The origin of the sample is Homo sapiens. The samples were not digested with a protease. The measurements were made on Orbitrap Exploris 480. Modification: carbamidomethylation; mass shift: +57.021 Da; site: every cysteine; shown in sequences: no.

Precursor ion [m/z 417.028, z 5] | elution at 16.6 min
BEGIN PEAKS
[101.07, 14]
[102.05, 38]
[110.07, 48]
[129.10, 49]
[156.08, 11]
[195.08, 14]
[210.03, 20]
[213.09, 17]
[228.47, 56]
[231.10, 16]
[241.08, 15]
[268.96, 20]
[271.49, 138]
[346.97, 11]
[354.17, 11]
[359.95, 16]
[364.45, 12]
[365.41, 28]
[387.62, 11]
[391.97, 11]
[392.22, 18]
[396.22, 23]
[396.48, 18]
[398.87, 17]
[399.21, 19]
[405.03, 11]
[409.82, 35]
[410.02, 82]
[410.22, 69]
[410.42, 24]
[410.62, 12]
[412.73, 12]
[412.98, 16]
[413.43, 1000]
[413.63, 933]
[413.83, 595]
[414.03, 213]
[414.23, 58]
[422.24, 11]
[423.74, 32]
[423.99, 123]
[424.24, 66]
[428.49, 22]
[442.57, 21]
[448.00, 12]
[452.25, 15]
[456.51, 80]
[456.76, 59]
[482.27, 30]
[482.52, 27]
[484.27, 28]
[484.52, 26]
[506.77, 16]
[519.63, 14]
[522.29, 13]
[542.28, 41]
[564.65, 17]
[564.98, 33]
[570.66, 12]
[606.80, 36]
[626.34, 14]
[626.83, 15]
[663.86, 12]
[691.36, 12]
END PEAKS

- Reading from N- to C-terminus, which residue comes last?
  H, histidine.

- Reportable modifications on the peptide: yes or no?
  No, there is none to report.

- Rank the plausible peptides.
  EEIQKKLEAAEERRKSH
How sure: 99%

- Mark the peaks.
  413.43 (p-H2O^5) | 413.63 (p-NH3^5) | 413.83 (p-NH3^5 iso1) | 414.03 (p-NH3^5 iso2) | 271.49 (y6+++) | 414.23 (p-NH3^5 iso3) | 228.47 (y5+++) | 110.07 (immonium H) | 542.28 (y9++) | 102.05 (a1) | 606.80 (y10++) | 365.41 (y15^5) | 442.57 (y11+++) | 231.10 (a2) | 506.77 (y8++) | 241.08 (b2-H2O) | 626.83 (b11-NH3++) | 626.34 (b11-H2O++) | 101.07 (immonium Q) | 570.66 (y14+++) | 691.36 (b12-NH3++) | 354.17 (b3-H2O) | 156.08 (y1)